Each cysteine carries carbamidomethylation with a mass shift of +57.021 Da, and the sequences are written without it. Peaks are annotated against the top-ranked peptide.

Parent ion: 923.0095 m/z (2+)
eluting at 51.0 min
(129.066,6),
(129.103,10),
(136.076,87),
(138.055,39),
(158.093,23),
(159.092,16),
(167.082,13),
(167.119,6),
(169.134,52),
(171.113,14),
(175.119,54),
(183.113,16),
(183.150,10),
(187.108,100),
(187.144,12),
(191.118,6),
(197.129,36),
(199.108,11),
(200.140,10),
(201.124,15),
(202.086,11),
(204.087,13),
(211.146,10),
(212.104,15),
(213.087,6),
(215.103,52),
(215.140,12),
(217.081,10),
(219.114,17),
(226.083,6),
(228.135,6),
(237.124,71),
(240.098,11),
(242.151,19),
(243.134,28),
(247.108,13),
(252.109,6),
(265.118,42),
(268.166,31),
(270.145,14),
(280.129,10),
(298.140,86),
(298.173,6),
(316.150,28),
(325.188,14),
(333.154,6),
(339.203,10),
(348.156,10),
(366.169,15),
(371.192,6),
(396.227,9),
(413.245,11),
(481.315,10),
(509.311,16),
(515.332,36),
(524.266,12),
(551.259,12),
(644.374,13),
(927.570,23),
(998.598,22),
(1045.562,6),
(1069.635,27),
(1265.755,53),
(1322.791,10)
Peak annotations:
- 175.12: y1 +R
- 515.33: y4 +IQV
- 644.37: y5 +E
- 927.57: y8 +GLL
- 998.60: y9 +A
- 1069.64: y10 +A
- 1265.76: y12 +PV
- 215.10: b2 +DV
- 316.15: b3 +T
- 158.09: y1-NH3
- 298.14: b3-H2O
- 187.11: a2
- 129.07: int. AG
- 169.13: int. PV-CO
- 171.11: int. VA
- 183.11: int. VT-H2O
- 197.13: int. PV
- 199.11: int. TP
- 200.14: int. QV-CO
- 201.12: int. VT
- 215.14: int. LE-CO
- 228.14: int. QV
- 237.12: int. TY-CO
- 242.15: int. IQ
- 243.13: int. LE
- 247.11: int. TY-H2O
- 265.12: int. TY
- 268.17: int. PVA
- 339.20: int. PVAA
- 348.16: int. TYT-H2O
- 366.17: int. TYT
- 371.19: int. EIQ
- 396.23: int. PVAAG
- 509.31: int. PVAAGL
- 136.08: Imm-Y
Best hit: DVTYTPVAAGLLEIQVR, probability 99%
Modifications: none; Calculated mass: 1844.0044 Da; Precursor error: +0.0 ppm; Explained intensity: 76%; Backbone bonds with an ion: 9 of 16; From protein: Polycystin-1 (PKD1, P98161); Location: 2025-2041; Species: Homo sapiens; Order not fixed by the main ion series: D1-V2, Y4-T5, P6-V7, G10-L12, I14-V16

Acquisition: Species of origin: Homo sapiens. The sample: material: urinary exosomes. The proteins had been digested by trypsin. The data were collected using HCD fragmentation.